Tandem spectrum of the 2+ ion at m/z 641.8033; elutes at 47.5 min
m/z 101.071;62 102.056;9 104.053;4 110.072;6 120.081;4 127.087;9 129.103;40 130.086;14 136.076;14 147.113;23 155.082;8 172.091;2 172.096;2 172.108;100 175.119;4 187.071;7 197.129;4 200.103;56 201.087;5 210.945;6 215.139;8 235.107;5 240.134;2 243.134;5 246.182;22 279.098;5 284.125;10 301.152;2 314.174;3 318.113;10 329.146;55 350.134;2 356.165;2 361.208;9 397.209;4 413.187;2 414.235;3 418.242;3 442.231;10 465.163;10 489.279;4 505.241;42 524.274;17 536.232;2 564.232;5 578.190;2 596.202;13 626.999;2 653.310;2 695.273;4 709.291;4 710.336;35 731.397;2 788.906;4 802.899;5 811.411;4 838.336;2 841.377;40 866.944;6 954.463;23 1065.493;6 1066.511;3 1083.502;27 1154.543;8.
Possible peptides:
* [Carbamidomethyl]-AAEIMGEYDVK: 85%
Modified residues: carbamidomethylation on the N-terminus; Formula: C55H87N13O20S; Mass error: +0.7 ppm; Intensity explained: 78%; From protein: Universal stress protein A (UspA) (CD630_08120, Q18A09); Position in protein: 68-78; Protein's organism: Clostridioides difficile; Order not fixed by the main ion series: none
Peak assignments:
147.113: y1
246.182: y2
361.208: y3
524.274: y4
653.310: y5
710.336: y6
841.377: y7
954.463: y8
1083.502: y9
1154.543: y10
200.103: b2
329.146: b3
442.231: b4
129.103: y1-H2O
130.086: y1-NH3
1065.493: y9-H2O
101.071: a1
172.108: a2
301.152: a3
414.235: a4
187.071: internal-GE
201.087: internal-AE
215.139: internal-EI-CO
243.134: internal-EI
279.098: internal-YD
314.174: internal-AEI
318.113: internal-MGE
350.134: internal-GEY
465.163: internal-GEYD
102.056: immonium E
104.053: immonium M
136.076: immonium Y

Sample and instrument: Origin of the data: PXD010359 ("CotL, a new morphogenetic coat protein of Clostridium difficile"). The specimen is from Clostridioides difficile 630. The sample: strain: 630; material: spores; extract: total spore proteins, urea 8 M. The protease used was trypsin. Tandem mass spectra were obtained on Q Exactive HF by means of HCD fragmentation.